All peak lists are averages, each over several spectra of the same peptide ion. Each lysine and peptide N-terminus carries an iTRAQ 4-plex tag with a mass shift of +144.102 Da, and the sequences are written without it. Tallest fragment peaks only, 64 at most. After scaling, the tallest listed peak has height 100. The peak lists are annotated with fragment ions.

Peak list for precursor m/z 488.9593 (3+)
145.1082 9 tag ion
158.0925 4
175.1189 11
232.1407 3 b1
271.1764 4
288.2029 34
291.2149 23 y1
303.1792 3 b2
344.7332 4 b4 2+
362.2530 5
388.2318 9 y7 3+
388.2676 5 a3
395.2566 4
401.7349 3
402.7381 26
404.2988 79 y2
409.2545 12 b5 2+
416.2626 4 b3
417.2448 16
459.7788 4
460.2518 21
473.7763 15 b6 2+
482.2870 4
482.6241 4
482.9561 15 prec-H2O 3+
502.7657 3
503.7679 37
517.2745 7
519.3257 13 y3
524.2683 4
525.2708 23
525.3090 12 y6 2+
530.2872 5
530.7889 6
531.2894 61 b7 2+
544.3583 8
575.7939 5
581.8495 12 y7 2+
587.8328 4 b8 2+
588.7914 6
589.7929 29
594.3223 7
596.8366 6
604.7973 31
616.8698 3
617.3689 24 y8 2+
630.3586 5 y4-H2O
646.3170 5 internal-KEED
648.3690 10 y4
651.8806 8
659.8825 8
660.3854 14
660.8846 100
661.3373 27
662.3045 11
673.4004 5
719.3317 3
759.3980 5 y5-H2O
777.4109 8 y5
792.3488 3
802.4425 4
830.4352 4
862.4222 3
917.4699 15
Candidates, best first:
1) SAIKEEDLK: 99%
Modified residues: only the fixed ones
Bonds covered: 8 of 8

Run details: The material is from Plasmodium falciparum. The technique used to fragment the peptides was HCD.